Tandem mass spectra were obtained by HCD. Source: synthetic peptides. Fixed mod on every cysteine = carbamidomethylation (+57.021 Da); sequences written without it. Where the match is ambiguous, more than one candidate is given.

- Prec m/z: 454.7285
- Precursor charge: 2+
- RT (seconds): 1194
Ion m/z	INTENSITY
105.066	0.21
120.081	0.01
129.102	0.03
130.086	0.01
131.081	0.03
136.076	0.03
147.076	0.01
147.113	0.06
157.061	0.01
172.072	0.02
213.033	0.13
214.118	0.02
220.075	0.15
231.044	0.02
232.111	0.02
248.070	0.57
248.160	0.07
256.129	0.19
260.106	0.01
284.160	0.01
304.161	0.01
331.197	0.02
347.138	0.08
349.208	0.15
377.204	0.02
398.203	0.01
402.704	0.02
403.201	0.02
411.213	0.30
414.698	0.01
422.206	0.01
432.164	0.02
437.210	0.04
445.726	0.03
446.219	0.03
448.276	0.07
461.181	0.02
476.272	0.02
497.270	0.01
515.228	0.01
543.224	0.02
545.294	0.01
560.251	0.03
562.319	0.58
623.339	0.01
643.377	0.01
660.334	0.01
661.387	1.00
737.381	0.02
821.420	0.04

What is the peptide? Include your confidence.
SCVNVTTK
How sure: very high, 99%

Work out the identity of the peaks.
147.113 = y(1) +K, 248.160 = y(2) +T, 349.208 = y(3) +T, 448.276 = y(4) +V, 562.319 = y(5) +N, 661.387 = y(6) +V, 331.197 = y(6)^2, 821.420 = y(7) +C, 411.213 = y(7)^2, 248.070 = b(2) +SC, 347.138 = b(3) +V, 461.181 = b(4) +N, 560.251 = b(5) +V, 129.102 = y(1)-H2O, 130.086 = y(1)-NH3, 545.294 = y(5)-NH3, 643.377 = y(6)-H2O, 543.224 = b(5)-NH3, 220.075 = a(2), 445.726 = parent-H2O^2, 446.219 = parent-NH3^2, 214.118 = VN internal, 232.111 = CV-CO internal, 260.106 = CV internal

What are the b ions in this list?
b2, b3, b4 and b5.

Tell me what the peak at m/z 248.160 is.
The ion y(2) accounts for m/z 248.160: the last 2 residues (TK), charge 1+.

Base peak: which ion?
Peak m/z 661.387 -> y(6): the last 6 residues (VNVTTK), charge 1+.